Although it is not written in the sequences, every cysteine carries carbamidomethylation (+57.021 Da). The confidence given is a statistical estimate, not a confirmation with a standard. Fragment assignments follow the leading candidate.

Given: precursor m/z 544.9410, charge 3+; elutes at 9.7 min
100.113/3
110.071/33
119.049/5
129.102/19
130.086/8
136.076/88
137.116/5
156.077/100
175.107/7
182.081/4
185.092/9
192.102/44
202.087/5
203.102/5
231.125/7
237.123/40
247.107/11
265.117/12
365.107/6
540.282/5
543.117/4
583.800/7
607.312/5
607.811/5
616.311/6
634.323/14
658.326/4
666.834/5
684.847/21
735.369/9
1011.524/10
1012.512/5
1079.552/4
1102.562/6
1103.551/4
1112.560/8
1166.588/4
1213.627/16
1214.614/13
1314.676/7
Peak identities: imm H = 110.07, imm Y = 136.08, y1 = 156.08, internal-TT-CO = 175.11, internal-TT-H2O = 185.09, internal-TT = 203.10, a2 = 237.12, b2-H2O = 247.11, b2 = 265.12, y9²⁺ = 540.28, y10²⁺ = 583.80, y11²⁺ = 634.32, y12²⁺ = 684.85, y13²⁺ = 735.37, y9 = 1079.55, y10 = 1166.59
Putative peptide: YTTTSSSSRKSYKH (high)
Molecular formula: C69H109N21O25; Calculated monoisotopic mass: 1631.7903 Da; Precursor mass error: +6.6 ppm; Cleavages seen: 6 of 13; Measured neutral mass: 1631.801 Da

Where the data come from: Origin (species): Homo sapiens. Experimental condition: material: breast tumour tissue (FFPE) spiked with super-SILAC mix. The fragmentation method was HCD.